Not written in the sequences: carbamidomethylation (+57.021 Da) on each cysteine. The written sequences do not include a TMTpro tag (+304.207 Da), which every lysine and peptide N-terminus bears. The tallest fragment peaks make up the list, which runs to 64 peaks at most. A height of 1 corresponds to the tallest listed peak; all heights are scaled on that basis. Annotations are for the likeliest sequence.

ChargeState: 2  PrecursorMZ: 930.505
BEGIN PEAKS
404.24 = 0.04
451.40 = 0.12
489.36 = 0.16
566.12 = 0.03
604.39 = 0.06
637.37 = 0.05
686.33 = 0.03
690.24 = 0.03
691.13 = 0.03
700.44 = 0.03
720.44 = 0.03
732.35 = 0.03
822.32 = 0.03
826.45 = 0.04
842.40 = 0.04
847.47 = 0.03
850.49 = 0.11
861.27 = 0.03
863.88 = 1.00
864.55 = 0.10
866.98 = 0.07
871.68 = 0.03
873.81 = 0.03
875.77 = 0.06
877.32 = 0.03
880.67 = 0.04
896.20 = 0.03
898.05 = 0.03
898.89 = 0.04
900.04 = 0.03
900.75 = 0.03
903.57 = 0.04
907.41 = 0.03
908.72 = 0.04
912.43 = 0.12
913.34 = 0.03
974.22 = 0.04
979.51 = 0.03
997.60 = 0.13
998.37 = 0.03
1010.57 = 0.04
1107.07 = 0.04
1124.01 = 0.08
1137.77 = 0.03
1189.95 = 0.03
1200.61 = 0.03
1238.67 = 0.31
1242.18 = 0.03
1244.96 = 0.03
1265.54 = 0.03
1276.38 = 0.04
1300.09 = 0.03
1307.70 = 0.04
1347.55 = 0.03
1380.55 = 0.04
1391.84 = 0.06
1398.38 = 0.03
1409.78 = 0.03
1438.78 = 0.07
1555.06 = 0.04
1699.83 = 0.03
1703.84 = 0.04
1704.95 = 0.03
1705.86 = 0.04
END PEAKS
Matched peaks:
b1 404.24
y1 451.40
b2-H2O 604.39
y3 637.37
b4 850.49
b5-H2O 979.51
b5 997.60
y6 1010.57
y8 1238.67
b9-H2O 1391.84
b9 1409.78
y9-H2O 1438.78
Putative IDs:
- VW[+31.9898]DLFPEADK (highly likely, 90%)
Monoisotopic mass: 1858.9962 Da | Order not fixed by the main ion series: D3-L4, P6-E7, A8-D9

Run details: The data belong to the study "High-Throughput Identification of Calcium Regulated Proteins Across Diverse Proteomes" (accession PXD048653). The biological material was derived from Homo sapiens. Conditions of this sample: strain: HEK293T; material: cell lysate, soluble fraction after heating; treatment: thermal gradient 42-62 °C (PISA); fraction: 2. The proteins underwent trypsin digestion. Instrument: Orbitrap Eclipse, CID. Expect fragment mass errors of up to 0.5 m/z.